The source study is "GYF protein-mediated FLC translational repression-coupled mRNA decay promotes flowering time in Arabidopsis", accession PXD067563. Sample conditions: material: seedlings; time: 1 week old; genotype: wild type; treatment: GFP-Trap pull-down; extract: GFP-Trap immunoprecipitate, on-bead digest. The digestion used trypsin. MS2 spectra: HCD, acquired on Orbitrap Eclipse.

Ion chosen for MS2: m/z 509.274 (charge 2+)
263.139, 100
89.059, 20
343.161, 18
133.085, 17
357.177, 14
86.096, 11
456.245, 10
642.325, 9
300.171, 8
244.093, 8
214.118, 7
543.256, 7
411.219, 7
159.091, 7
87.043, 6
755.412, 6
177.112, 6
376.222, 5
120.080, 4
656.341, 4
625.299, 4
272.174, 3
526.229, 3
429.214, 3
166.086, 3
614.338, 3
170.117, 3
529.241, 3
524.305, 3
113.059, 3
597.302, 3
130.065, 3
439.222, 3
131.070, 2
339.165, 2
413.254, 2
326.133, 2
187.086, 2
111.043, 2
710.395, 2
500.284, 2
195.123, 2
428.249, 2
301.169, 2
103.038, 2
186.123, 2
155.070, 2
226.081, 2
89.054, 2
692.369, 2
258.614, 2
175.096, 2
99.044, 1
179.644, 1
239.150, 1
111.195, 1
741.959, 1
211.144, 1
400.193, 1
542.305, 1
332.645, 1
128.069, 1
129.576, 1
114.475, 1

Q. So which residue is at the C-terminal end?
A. Phenylalanine (F).

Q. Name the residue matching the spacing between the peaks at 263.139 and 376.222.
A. A residue mass of 113.084, that of leucine or isoleucine (L/I), matches the observed gap of 113.083.

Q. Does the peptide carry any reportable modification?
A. Modifications to report: none.

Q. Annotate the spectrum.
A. 86.096 (L/I immonium), 120.080 (F immonium), 159.091 (W immonium), 166.086 (y1), 186.123 (a2), 211.144 (internal LP), 214.118 (b2), 226.081 (internal NE-18), 244.093 (internal NE), 263.139 (y2), 272.174 (internal IW-28), 300.171 (internal IW), 326.133 (b3-17), 339.165 (internal NEI-18), 343.161 (b3), 357.177 (internal NEI), 376.222 (y3), 413.254 (internal IWL), 428.249 (a4), 429.214 (internal EIW), 439.222 (b4-17), 456.245 (b4), 543.256 (internal NEIW), 625.299 (b5-17), 642.325 (b5), 755.412 (b6)

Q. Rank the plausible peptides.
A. VNEIWLPF (99%)

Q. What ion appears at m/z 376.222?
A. Peak m/z 376.222 -> y3: the last 3 residues (LPF), charge 1+.

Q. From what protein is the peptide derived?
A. (thale cress) hypothetical protein (AXX17_At1g17890, A0A178W6J0), residues 221 to 228.